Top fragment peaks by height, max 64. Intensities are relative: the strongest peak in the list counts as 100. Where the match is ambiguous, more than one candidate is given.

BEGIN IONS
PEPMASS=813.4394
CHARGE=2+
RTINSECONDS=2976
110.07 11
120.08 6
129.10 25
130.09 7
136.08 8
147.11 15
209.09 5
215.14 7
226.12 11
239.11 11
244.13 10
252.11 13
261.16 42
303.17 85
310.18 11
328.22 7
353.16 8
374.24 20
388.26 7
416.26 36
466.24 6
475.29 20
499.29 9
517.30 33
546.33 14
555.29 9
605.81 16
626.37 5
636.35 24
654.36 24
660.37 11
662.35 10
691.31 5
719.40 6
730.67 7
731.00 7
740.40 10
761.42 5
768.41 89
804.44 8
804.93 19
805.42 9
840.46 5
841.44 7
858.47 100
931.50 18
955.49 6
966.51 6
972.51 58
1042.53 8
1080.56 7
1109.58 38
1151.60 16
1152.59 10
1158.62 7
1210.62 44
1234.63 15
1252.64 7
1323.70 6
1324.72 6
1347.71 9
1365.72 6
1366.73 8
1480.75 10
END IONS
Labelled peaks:
y8: 858.47
b6: 768.41
b2: 303.17
y9: 972.51
y11: 1210.62
y2: 261.16
y10: 1109.58
b3: 416.26
b4: 517.30
y1-18: 129.10
b5: 654.36
b5-18: 636.35
y3: 374.24
y4: 475.29
parent-17^2: 804.93
y11^2: 605.81
b10: 1151.60
b11-18: 1234.63
y1: 147.11
y5: 546.33
int HN: 252.11
H immonium: 110.07
int TH: 239.11
y6: 660.37
y2-17: 244.13
y12^2: 662.35
b4-18: 499.29
b12-18: 1347.71
y10^2: 555.29
int THN: 353.16
parent-18^2: 804.44
b12 M+1: 1366.73
int IT: 215.14
a3: 388.26
int LIT: 328.22
b11: 1252.64
y1-17: 130.09
y8-17: 841.44
b9: 1080.56
b8: 966.51
y9-17: 955.49
y12: 1323.70
int ITHN: 466.24
b12: 1365.72
F immonium: 120.08
a5: 626.37
y7: 761.42
y8-18: 840.46
Peptide matches:
* [+42.0106]-FLITHNPTNATLNK	99%
Chemical formula: C73H116N20O22
Bond coverage: 12 of 13
Precursor neutral mass: 1624.864 Da

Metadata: Source species: Homo sapiens. The peptides result from digestion with trypsin. Fragmented by HCD.